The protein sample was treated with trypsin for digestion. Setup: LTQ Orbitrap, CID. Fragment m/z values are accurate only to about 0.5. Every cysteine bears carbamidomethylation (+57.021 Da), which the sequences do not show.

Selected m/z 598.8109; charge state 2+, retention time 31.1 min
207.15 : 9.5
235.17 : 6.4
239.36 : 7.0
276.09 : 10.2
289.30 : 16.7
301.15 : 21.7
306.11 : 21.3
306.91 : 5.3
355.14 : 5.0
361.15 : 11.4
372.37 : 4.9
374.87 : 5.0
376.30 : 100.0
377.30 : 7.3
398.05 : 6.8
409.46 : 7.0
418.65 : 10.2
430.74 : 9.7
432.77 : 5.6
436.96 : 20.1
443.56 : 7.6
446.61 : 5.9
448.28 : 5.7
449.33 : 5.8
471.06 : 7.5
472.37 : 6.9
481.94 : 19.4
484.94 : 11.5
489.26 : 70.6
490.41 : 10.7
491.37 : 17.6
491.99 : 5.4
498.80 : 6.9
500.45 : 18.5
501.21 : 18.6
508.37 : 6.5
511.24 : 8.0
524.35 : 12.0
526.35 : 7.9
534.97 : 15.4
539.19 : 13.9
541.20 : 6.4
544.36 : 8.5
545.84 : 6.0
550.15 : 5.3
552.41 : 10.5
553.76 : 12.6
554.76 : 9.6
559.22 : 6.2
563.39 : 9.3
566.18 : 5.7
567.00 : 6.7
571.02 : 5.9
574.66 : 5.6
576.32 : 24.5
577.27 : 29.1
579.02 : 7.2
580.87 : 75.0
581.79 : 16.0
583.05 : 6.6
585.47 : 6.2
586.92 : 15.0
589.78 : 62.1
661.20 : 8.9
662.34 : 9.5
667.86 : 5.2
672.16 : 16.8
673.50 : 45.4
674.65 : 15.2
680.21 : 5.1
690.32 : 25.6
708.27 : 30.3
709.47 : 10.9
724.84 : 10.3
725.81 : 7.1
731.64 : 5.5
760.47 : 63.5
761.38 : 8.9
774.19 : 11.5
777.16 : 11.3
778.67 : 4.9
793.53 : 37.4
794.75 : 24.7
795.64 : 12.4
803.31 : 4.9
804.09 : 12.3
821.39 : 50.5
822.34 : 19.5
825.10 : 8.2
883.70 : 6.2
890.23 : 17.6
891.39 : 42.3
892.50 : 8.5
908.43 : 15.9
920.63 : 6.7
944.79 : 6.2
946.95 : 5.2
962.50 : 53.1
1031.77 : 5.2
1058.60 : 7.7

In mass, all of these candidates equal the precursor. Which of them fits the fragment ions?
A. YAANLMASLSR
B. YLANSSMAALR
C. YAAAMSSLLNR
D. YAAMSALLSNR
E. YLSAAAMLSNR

Option D: YAAMSALLSNR. Looking at matched b and y ions, we get 9 for A, 2 for B, 11 for C, 16 for D and 8 for E.

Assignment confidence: 99%
Marked peaks: [(207.15, "a2"), (235.17, "b2"), (289.30, "y2"), (306.11, "b3"), (376.30, "y3"), (377.30, "y3 13C"), (436.96, "b4"), (481.94, "y9++"), (489.26, "y4"), (490.41, "y4 13C"), (524.35, "b5"), (577.27, "b6-H2O"), (589.78, "p-H2O++"), (673.50, "y6"), (674.65, "y6 13C"), (690.32, "b7-H2O"), (708.27, "b7"), (760.47, "y7"), (761.38, "y7 13C"), (803.31, "b8-H2O"), (821.39, "b8"), (822.34, "b8 13C"), (891.39, "y8"), (892.50, "y8 13C"), (908.43, "b9"), (962.50, "y9")]